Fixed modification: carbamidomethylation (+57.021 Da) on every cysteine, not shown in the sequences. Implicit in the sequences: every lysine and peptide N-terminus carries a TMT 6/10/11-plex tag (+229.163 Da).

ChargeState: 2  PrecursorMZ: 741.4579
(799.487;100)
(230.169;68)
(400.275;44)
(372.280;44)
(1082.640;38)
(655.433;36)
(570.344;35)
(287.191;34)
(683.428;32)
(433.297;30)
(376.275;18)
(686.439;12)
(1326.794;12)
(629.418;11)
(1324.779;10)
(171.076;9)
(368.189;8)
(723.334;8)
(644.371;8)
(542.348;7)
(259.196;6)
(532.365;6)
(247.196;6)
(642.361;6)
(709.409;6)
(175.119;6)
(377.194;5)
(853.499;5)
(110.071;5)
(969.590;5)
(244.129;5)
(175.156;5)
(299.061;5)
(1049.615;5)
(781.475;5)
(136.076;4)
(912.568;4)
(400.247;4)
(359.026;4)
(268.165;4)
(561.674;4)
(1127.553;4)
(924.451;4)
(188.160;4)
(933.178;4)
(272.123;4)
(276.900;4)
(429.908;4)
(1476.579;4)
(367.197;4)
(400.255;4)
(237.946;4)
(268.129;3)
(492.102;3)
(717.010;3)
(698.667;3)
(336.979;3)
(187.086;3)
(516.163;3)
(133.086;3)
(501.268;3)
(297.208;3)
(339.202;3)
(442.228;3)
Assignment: GLP(ox)GLP(ox)GPVGK, probable
Modifications: oxidation on P3 and oxidation on P6
Molecular formula: C62[13C]8H118N14[15N]2O18
Theoretical neutral mass: 1480.9019 Da
Precursor error: -0.4 ppm
Intensity explained: 75%
Cleavages seen: 10 of 10
Protein's organism: Mus musculus
Fragment matches:
* 376.28 = y1
* 433.30 = y2
* 532.37 = y3
* 629.42 = y4
* 686.44 = y5
* 799.49 = y6
* 400.25 = y6 2+
* 912.57 = y7
* 969.59 = y8
* 1082.64 = y9
* 287.19 = b1
* 400.28 = b2
* 570.34 = b4
* 683.43 = b5
* 853.50 = b7
* 1049.62 = b9
* 259.20 = a1
* 372.28 = a2
* 542.35 = a4
* 655.43 = a5
* 171.08 = int. P(ox)G
* 268.13 = int. P(ox)GP
* 367.20 = int. P(ox)GPV
* 230.17 = whole tag

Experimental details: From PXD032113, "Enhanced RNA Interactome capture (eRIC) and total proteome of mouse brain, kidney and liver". This sample is of Mus musculus origin. Experimental condition: strain: C57BL/6J; genotype: wild type. Proteins were digested with trypsin. The peptides were measured on Orbitrap Fusion Lumos.